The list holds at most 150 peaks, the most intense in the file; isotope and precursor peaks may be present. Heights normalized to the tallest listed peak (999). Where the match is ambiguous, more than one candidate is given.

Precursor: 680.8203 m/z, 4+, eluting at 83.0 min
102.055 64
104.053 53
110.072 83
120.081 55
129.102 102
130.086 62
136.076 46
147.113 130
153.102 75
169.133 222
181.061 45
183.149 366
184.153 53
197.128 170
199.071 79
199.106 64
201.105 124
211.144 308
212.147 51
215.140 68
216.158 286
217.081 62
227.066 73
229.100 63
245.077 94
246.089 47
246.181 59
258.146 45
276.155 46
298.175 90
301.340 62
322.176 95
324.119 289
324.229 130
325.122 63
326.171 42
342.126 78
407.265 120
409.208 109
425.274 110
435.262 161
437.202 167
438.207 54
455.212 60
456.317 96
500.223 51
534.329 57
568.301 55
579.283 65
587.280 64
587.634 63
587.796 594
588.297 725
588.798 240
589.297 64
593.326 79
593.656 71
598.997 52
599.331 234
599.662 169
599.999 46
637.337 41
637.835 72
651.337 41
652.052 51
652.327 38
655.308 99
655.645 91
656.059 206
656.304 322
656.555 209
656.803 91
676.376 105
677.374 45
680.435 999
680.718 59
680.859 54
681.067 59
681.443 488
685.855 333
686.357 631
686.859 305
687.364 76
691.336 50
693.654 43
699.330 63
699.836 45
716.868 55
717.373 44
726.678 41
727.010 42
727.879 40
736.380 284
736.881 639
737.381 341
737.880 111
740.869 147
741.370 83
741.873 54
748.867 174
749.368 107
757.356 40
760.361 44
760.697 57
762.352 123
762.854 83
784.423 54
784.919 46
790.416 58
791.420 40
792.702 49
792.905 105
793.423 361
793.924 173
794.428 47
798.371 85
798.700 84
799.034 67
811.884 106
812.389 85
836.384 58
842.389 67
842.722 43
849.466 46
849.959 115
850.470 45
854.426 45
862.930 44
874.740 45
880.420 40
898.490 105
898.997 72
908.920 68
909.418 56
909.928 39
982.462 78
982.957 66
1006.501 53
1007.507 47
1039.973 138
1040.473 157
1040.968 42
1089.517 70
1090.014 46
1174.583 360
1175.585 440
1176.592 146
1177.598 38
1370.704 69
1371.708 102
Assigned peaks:
y1: 147.113
y2: 276.155
y12^2+: 762.352
y13^2+: 811.884
y14^2+: 880.420
y14^3+: 587.280
y15^2+: 908.920
y16^2+: 982.462
y16^3+: 655.308
y17^2+: 1039.973
y17^3+: 693.654
y18^2+: 1089.517
y18^3+: 726.678
y19^3+: 760.361
y20^3+: 798.371
b2: 197.128
b7: 757.356
y1-18: 129.102
y1-17: 130.086
y2-18: 258.146
a2: 169.133
E immonium: 102.055
M immonium: 104.053
H immonium: 110.072
F immonium: 120.081
y16^3+ isotope: 655.645
y18^3+ isotope: 727.010
y19^3+ isotope: 760.697
y12^2+ isotope: 762.854
y20^3+ isotope: 798.700
y20^3+ 2nd isotope: 799.034
y13^2+ isotope: 812.389
y15^2+ isotope: 909.418
y15^2+ 2nd isotope: 909.928
y16^2+ isotope: 982.957
y17^2+ isotope: 1040.473
y17^2+ 2nd isotope: 1040.968
y18^2+ isotope: 1090.014
Suggested sequence: VPMNTVDFGHVTEEW[Dioxidation]RDLQSAEK
Match confidence: speculative, 35%
Neutral mass: 2719.252 Da

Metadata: Taxon: Mus musculus. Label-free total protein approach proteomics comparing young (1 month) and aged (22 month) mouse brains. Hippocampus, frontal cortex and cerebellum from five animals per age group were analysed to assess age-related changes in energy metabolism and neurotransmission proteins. Conditions of this sample: strain: C57BL/10J; extract: SDS lysate, MED FASP LysC and trypsin digest. Digestion protease: trypsin. These are HCD spectra acquired on Q Exactive HF.